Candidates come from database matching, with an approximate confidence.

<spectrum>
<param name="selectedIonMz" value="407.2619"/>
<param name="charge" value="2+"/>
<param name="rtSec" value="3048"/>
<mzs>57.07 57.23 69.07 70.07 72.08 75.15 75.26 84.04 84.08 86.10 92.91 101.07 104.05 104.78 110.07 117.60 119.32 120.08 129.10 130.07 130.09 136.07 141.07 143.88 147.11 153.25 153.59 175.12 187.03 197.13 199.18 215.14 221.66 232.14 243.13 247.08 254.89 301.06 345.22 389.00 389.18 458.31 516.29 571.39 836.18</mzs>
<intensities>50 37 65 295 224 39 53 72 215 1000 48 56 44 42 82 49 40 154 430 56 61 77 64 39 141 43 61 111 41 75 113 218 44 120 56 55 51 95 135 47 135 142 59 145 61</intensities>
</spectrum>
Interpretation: ELLLIGR - 0.99
Molecular formula: C37H68N10O10
Precursor error: -3.4 ppm
Explained intensity: 38%
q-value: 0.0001
Protein: Putative Ferredoxin reductase (NITMOv2_4316, A0A0K2GJ76)
Residues: 111-117
Peak identities: 84.04 = immonium E-H2O; 86.10 = immonium L/I; 175.12 = y1; 215.14 = a2; 232.14 = y2; 243.13 = b2; 345.22 = y3; 458.31 = y4; 571.39 = y5

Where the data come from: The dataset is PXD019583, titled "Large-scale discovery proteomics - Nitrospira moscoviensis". The sample was sourced from Nitrospira moscoviensis. The sample: run type: fraction series; strain: M-1; genome: NZ_CP011801.1; material: cells; medium: NOB mineral salts medium with nitrite; setting: membrane bioreactor, steady state; extract: soluble protein fraction, high pH reversed-phase fractionated; fraction: high pH fraction 4. Digest: trypsin. Instrument: Q Exactive.